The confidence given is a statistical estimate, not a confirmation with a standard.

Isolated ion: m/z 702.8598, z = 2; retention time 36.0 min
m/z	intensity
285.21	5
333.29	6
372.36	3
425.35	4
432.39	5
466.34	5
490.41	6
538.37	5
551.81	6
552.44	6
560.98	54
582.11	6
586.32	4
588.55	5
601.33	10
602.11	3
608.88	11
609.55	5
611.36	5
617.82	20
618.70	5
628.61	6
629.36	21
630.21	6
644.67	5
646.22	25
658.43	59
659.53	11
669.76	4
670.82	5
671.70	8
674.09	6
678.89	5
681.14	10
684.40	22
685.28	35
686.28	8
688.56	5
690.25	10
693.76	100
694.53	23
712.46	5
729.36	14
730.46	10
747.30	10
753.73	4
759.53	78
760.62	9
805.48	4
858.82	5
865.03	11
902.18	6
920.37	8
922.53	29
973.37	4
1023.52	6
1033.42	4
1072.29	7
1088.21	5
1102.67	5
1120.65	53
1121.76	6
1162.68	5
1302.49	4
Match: LGNPTYTPEVSAR
Estimated probability: 99%
Alternatives: nothing close
Modified residues: none; Formula: C61H97N17O21; Monoisotopic mass: 1403.7045 Da; Mass error: +0.4 ppm; Intensity explained: 64%; Cleavages seen: 8 of 12; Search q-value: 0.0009; Observed mass: 1403.705 Da; Stretches of unproven order: L1-G2, P8-E9, S11-R13
Ions assigned: b_3 = 285.21, y_3 = 333.29, y_4 = 432.39, b_5-17 = 466.34, y_10(2+) = 560.98, y_11-18(2+) = 608.88, y_11(2+) = 617.82, b_6-17 = 629.36, b_6-17 iso1 = 630.21, b_6 or y_12(2+) = 646.22, y_6 = 658.43, y_6 iso1 = 659.53, parent-18(2+) = 693.76, b_7-18 = 729.36, b_7 = 747.30, y_7 = 759.53, y_7 iso1 = 760.62, y_8 = 922.53, b_9 = 973.37, y_9 = 1023.52, y_10-18 = 1102.67, y_10 = 1120.65, y_10 iso1 = 1121.76

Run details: The sample analysed here came from Magallana gigas. The sample: material: gill mitochondria. Cleavage enzyme: trypsin. Peptides were fragmented with CID. The fragment scans are low resolution (about ±0.5 m/z).